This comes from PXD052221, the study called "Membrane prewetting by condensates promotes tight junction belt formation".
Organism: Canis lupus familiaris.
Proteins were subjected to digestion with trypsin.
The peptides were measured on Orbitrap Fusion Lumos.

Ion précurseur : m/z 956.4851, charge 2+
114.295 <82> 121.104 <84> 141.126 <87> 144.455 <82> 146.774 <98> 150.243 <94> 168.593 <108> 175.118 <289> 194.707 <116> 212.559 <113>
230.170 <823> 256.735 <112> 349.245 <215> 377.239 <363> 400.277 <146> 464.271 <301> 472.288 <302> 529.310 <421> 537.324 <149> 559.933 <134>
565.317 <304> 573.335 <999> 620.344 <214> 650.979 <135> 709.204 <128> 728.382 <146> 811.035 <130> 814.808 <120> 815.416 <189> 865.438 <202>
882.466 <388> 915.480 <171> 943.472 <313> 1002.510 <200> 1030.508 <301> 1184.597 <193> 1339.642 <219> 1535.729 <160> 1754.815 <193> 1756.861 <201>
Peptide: [TMT6plex]-FSTYSQSPPDTPSLR [confident]
Calculated mass: 1910.9577 Da; Error: -1.1 ppm; Matched intensity: 69%; Source protein: Rho family-interacting cell polarization regulator 1 (RIPOR1, A0A8C0ST01); Location: 541-555; Organism: Canis lupus; Order not shown by the fragments: P8-D10, P12-L14
Annotated peaks:
y1 175.12
y4 472.29
y5 573.34
y8 882.47
y11 1184.60
y14 1535.73
b1 377.24
b2 464.27
b3 565.32
b4 728.38
b5 815.42
b6 943.47
b7 1030.51
b10 1339.64
y8-17 865.44
a1 349.25
a3 537.32
a6 915.48
a7 1002.51
cleaved tag 230.17